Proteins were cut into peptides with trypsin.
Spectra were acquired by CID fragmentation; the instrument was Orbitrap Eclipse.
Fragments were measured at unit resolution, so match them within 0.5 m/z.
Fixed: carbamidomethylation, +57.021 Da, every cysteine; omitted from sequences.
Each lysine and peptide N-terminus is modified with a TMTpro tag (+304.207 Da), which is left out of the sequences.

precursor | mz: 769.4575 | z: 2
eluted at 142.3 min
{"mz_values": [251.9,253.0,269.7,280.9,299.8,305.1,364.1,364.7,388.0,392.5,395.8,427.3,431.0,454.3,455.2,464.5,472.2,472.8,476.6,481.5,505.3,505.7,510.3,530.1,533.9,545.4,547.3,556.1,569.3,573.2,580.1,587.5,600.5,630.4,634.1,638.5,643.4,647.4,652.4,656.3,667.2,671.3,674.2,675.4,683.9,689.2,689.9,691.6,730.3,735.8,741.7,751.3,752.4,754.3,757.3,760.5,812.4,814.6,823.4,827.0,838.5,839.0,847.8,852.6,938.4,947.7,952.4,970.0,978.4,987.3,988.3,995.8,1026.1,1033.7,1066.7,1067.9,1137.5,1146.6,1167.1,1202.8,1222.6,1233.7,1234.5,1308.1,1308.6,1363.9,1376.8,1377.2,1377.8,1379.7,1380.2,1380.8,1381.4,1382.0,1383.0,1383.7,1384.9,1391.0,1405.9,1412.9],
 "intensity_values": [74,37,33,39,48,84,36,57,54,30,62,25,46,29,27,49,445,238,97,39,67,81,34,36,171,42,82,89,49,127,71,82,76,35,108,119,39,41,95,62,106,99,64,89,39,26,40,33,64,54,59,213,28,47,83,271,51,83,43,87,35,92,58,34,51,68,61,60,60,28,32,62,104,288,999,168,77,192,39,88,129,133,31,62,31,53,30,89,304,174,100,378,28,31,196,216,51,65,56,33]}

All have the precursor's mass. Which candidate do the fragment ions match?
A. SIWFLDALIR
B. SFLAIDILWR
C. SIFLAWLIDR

Answer: A
Matched ions (b and y): 12 for A, 5 for B and 6 for C.

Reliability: high
Fragment matches:
472.2,y4
587.5,y5
1033.7,y8
1146.6,y9
392.5,b1
505.3,b2
691.6,b3
838.5,b4
1066.7,b6
1363.9,b9
760.5,precursor-H2O²⁺